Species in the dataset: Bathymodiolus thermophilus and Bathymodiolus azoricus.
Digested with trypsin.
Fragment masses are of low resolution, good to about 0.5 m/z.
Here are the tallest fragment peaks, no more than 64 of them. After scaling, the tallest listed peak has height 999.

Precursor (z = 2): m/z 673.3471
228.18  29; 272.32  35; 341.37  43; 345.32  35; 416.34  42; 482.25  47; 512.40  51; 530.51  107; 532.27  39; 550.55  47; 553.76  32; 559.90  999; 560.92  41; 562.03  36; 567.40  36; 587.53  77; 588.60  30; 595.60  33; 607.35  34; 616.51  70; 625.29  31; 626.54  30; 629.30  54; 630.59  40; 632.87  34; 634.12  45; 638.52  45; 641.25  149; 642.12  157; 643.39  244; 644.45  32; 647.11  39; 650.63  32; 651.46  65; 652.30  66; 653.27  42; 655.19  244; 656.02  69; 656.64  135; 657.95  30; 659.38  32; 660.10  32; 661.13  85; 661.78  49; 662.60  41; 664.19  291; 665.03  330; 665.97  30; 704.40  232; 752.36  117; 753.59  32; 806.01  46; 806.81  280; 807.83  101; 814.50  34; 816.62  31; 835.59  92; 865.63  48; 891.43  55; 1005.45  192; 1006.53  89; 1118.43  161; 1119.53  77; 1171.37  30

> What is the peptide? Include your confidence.
NIINM(ox)DVNAGIR
P(correct): 99%

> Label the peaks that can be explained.
b2 228.18; b3 341.37; y3 345.32; y4 416.34; y5 530.51; y10^2+ 559.90; y6 629.30; precursor-H2O^2+ 664.19; y8 891.43; y9 1005.45; y9 iso1 1006.53; y10 1118.43; y10 iso1 1119.53